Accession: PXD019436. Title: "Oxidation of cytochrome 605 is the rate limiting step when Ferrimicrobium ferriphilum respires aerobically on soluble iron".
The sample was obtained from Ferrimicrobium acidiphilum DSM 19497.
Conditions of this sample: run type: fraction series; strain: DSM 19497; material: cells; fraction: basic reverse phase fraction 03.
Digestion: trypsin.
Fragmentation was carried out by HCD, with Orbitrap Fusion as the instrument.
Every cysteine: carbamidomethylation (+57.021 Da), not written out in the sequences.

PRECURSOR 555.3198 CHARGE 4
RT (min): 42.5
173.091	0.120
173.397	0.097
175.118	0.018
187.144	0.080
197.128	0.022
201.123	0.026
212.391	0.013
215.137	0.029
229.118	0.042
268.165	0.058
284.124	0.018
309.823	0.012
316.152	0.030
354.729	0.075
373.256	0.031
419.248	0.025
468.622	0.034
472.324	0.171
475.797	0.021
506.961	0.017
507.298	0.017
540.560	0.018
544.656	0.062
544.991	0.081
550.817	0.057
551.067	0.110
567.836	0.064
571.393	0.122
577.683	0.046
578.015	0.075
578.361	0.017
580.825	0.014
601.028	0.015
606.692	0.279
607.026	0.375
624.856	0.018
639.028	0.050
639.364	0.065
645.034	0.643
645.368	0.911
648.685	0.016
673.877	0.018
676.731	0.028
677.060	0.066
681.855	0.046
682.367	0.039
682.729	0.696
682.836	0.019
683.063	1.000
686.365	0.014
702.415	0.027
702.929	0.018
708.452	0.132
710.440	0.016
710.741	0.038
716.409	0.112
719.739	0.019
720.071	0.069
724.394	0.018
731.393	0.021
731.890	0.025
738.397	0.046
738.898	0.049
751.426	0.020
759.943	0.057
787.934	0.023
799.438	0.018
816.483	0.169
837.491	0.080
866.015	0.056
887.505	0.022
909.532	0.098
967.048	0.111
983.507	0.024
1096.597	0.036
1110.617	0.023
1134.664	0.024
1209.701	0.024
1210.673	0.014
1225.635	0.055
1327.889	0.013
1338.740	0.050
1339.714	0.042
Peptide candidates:
1. ATLDSVLDRLPSIEHVVVVR (almost certain)
Modified residues: none | Theoretical neutral mass: 2217.2481 Da | Mass error: +0.9 ppm | Share of listed intensity explained: 83% | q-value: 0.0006 | Precursor neutral mass: 2217.250 Da | Residues the ladder does not order: R9-L10, P11-S12
Peak assignments: 175.118 = y1 +R, 373.256 = y3 +VV, 472.324 = y4 +V, 571.393 = y5 +V, 708.452 = y6 +H, 354.729 = y6(2+), 837.491 = y7 +E, 419.248 = y7(2+), 475.797 = y8(2+) +I, 1134.664 = y10 +PS, 567.836 = y10(2+), 468.622 = y12(3+) +RL, 759.943 = y13(2+) +D, 506.961 = y13(3+), 816.483 = y14(2+) +L, 544.656 = y14(3+), 866.015 = y15(2+) +V, 577.683 = y15(3+), 909.532 = y16(2+) +S, 606.692 = y16(3+), 967.048 = y17(2+) +D, 645.034 = y17(3+), 682.729 = y18(3+) +L, 716.409 = y19(3+) +T, 173.091 = b2 +AT, 751.426 = y13-NH3(2+), 268.165 = b3-H2O, 550.817 = parent-H2O(4+), 551.067 = parent-NH3(4+), 187.144 = internal-TL-CO, 197.128 = internal-TL-H2O, 201.123 = internal-SI, 215.137 = internal-TL, 229.118 = internal-LD, 316.152 = internal-LDS, 507.298 = y13(3+) isotope, 544.991 = y14(3+) isotope, 578.015 = y15(3+) isotope, 607.026 = y16(3+) isotope, 645.368 = y17(3+) isotope, 683.063 = y18(3+) isotope